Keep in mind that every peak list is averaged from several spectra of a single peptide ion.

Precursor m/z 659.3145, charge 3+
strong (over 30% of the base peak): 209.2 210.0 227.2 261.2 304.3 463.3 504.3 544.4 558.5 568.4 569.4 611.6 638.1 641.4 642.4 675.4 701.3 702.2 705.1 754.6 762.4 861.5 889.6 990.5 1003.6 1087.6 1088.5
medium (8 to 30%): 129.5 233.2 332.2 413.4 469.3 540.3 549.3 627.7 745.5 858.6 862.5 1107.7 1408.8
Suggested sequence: M[+15.9949]LAHVPSHPEVSPDSGSGR (confidence 99%)
Chemical formula: C82H130N26O29S | Theoretical neutral mass: 1974.9218 Da | Intensity explained: 63% | Order taken from the database: M1-L2, P6-H8, P13-D14, S15-R19
Interpreted peaks: 233.2 a2; 261.2 b2; 304.3 a3; 332.2 b3; 463.3 y5; 469.3 b4; 540.3 a5; 544.4 y11(2+); 549.3 y16(3+) or b10-H2O(2+); 558.5 b10(2+); 568.4 b5; 675.4 y7; 705.1 y14(2+); 745.5 y15-H2O(2+) or y8-NH3; 754.6 y15(2+); 762.4 y8; 858.6 y17(2+); 861.5 y9; 862.5 y9 M+1; 889.6 b8; 990.5 y10; 1087.6 y11; 1088.5 y11 M+1; 1408.8 y14

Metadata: Sample organism: Zea mays. Precursors were fragmented using HCD. Fragment masses are of low resolution, good to about 0.5 m/z.